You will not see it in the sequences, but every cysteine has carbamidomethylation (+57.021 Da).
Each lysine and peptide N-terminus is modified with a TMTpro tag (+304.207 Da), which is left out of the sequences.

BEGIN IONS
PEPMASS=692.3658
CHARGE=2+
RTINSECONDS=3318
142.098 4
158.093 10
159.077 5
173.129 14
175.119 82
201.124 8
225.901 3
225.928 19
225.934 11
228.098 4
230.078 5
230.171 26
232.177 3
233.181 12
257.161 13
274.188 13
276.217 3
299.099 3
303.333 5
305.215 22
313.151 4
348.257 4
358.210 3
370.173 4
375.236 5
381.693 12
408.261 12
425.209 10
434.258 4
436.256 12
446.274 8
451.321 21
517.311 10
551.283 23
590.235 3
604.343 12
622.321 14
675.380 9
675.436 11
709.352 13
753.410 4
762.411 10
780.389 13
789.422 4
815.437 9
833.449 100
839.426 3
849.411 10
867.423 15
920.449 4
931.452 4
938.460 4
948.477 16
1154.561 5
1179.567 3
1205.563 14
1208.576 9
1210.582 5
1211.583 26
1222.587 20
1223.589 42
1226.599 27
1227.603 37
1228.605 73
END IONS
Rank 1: MDASASAATVR [confident, 99%]
Chemical formula: C50[13C]7H99N15[15N]2O20S | Calculated mass: 1382.7149 Da | Cleavages seen: 10 of 10 | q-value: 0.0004 | Protein's organism: Rattus norvegicus
Identified fragments: y_1-NH3 at 158.093, int(AS) at 159.077, int(TV-CO) at 173.129, y_1 at 175.119, int(TV) at 201.124, y_2-NH3 at 257.161, y_2 at 274.188, whole tag at 305.215, y_3-NH3 at 358.210, y_3 at 375.236, a_1 at 408.261, b_1 at 436.256, y_4 at 446.274, y_5 at 517.311, b_2 at 551.283, y_6 at 604.343, b_3 at 622.321, y_7 at 675.380, b_4 at 709.352, y_8 at 762.411, b_5 at 780.389, y_9-H2O at 815.437, y_9 at 833.449, a_6 at 839.426, b_6-H2O at 849.411, b_6 at 867.423, b_7-H2O at 920.449, y_10-NH3 at 931.452, b_7 at 938.460, y_10 at 948.477

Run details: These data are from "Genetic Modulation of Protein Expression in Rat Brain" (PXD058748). The sample was taken from Rattus norvegicus. Recorded for this sample: material: whole brain. For digestion, trypsin was used. Instrument = Orbitrap Fusion; fragmentation = HCD.